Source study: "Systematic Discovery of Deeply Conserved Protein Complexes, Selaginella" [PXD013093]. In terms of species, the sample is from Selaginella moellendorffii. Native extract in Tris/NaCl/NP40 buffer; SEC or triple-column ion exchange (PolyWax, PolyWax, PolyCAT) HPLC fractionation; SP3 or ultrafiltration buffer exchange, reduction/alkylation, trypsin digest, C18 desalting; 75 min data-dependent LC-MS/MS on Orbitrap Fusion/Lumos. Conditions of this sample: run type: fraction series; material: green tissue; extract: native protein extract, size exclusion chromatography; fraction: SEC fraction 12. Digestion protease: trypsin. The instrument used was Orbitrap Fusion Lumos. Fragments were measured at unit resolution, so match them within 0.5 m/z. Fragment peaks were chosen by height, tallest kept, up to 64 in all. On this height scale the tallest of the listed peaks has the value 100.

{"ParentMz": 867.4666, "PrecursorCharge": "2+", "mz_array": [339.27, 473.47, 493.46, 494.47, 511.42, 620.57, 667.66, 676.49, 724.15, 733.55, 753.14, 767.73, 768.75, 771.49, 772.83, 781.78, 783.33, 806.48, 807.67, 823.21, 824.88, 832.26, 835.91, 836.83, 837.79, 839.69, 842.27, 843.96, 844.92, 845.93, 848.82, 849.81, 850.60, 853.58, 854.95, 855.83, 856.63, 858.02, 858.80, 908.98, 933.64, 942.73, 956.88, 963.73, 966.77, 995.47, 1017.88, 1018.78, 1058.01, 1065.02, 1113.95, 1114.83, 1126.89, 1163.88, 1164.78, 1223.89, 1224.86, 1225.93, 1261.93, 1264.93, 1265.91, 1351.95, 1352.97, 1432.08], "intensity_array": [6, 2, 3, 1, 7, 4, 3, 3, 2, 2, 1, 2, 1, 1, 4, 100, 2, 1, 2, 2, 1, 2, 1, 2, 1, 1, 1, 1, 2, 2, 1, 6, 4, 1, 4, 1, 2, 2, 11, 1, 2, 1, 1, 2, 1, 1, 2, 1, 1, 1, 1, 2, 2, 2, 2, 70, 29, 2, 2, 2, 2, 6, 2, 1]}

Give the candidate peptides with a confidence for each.
ATPLQPYTEIFGLQR [secure]

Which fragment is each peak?
493.46 (b5-H2O), 511.42 (b5), 620.57 (y5), 667.66 (y11-H2O 2+), 676.49 (y11 2+), 733.55 (y6), 781.78 (y13 2+), 832.26 (y14 2+), 858.80 (parent-H2O 2+), 963.73 (y8), 1114.83 (b10), 1223.89 (y10), 1224.86 (y10 M+1), 1261.93 (b11), 1351.95 (y11), 1352.97 (y11 M+1)

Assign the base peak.
You are looking at y13 2+ at m/z 781.78, which corresponds to the last 13 residues (PLQPYTEIFGLQR), charge 2+.

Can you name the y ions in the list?
y5, y6, y8, y10, y11, y13 and y14.

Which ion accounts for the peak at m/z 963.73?
m/z 963.73 represents y8, namely the last 8 residues (TEIFGLQR), charge 1+.